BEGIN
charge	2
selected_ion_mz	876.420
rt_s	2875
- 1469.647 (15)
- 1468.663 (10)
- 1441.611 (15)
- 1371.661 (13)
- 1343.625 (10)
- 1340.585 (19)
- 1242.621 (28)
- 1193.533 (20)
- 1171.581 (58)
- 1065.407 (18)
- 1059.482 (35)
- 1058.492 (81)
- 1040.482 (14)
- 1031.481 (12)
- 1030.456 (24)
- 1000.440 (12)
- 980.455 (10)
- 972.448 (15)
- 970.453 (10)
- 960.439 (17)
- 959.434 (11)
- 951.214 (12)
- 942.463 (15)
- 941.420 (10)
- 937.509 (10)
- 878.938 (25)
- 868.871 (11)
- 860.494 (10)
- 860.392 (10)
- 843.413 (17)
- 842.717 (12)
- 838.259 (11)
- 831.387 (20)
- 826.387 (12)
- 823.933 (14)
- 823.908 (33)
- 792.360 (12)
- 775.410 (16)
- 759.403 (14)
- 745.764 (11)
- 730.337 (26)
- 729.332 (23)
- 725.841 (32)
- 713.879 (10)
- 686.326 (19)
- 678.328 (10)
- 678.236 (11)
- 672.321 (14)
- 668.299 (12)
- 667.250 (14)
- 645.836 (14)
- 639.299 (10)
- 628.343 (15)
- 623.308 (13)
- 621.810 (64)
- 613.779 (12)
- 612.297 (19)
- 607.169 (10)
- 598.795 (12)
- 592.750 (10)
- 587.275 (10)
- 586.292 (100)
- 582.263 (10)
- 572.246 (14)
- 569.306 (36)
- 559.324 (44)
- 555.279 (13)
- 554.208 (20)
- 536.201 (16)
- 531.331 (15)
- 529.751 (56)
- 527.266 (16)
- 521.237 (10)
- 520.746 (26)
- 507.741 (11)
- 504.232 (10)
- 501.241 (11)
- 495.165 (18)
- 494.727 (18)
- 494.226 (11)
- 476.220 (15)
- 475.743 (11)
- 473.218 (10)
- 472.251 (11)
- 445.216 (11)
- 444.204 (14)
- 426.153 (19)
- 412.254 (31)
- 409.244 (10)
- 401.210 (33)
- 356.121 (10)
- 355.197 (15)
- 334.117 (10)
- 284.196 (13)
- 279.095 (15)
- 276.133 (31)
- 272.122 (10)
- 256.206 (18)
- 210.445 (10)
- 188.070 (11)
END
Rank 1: (cam)-LLQFYAETC(cam)PAPER 75% or something else 25%
Precursor neutral mass: 1750.825 Da
Fragment annotation:
b4+: 559.324
y5+: 569.306
y3+: 401.210
b3+: 412.254
y9+: 1030.456
y6+: 729.332
y10+: 1193.533
y11+: 1340.585
a2+: 256.206
b6-H2O+: 775.410
a4+: 531.331
b2+: 284.196
y8+: 959.434
y4+: 472.251
y8-H2O+: 941.420
y12+: 1468.663

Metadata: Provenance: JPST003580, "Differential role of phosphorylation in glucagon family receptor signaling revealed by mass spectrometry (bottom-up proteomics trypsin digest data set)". Organism(s): Homo sapiens. The sample: strain: FreeStyle 293-F; material: cells; treatment: glucagon (1-29); dose: 1 µM; time: 10 min. The digestion used trypsin.